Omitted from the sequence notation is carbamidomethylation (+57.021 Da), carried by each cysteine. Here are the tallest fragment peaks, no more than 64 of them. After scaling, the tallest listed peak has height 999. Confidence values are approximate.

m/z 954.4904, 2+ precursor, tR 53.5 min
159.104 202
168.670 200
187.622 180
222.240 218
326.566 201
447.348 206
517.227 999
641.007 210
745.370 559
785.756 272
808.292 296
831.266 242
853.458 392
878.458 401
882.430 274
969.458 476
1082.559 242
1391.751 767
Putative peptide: SDKGEPIVISHPDSEVAK, probability 90%
Chemical formula: C82H134N22O30; Precursor error: +1.4 ppm; Intensity explained: 59%; Bond coverage: 6 of 17; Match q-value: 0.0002; Protein match: Iron-sulfur cluster carrier protein (mrp, O66946); Protein's organism: Aquifex aeolicus; Precursor neutral mass: 1906.966 Da
Assigned peaks:
159.104 202 none
168.670 200 none
187.622 180 none
222.240 218 none
326.566 201 none
447.348 206 none
517.227 999 b5
641.007 210 none
745.370 559 y7
785.756 272 none
808.292 296 none
831.266 242 none
853.458 392 y16²⁺
878.458 401 none
882.430 274 y8
969.458 476 y9
1082.559 242 y10
1391.751 767 y13

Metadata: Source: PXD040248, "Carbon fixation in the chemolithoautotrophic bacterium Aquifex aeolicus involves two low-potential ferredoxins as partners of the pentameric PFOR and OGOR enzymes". The sample was prepared from Aquifex aeolicus. Recorded for this sample: strain: VF5; material: cells; medium: SME mineral medium with H2/CO2 and thiosulfate; time: late exponential phase; extract: soluble fraction. Enzyme: trypsin. MS2 spectra: HCD, acquired on Q Exactive.